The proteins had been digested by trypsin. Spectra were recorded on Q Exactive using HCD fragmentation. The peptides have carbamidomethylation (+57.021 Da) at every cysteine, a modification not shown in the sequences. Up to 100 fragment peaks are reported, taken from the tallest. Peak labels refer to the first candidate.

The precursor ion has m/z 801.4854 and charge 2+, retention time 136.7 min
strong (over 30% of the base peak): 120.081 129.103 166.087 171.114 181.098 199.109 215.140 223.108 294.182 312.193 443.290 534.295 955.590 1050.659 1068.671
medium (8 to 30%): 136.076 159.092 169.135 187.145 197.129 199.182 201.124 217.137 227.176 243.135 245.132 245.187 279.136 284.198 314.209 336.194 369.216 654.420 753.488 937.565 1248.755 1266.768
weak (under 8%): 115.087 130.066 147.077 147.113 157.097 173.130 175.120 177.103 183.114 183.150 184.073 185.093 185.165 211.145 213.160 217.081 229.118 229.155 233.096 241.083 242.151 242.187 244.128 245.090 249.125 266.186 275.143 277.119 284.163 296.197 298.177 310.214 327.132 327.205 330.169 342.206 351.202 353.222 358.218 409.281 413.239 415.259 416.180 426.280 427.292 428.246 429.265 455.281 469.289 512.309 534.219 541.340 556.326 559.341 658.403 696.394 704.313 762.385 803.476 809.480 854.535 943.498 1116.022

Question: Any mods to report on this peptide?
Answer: No modification to report.

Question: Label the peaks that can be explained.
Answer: 534.295 y5; 120.081 imm. F; 1068.671 b10; 294.182 TIP-H2O internal; 1050.659 b10-H2O; 223.108 y2; 312.193 TIP internal; 166.087 y1; 955.590 b9; 336.194 y3; 753.488 b7; 314.209 IVT internal; 1266.768 b12; 369.216 PTIG internal; 1248.755 b12-H2O; 937.565 b9-H2O; 654.420 b6; 854.535 b8; 296.197 IVT-H2O internal; 342.206 EIV internal; 242.187 b2; 413.239 LGEI internal; 541.340 b5; 469.289 b9-H2O^2+; 415.259 IVTT internal

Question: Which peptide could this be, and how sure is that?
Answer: LKLGEIVTTIPTIGF, 0.99

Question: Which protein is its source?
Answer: ADP-ribosylation factor 4 (NEMVEDRAFT_v1g238733, A7RJE1), residues 37 to 51; the same sequence is also encoded elsewhere (other genes: 2).

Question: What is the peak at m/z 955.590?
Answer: The ion observed at m/z 955.590 is b9. It represents the first 9 residues (LKLGEIVTT), charge 1+.

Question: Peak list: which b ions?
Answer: b2, b5, b6, b7, b8, b9, b10 and b12.

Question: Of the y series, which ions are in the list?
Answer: y1, y2, y3 and y5.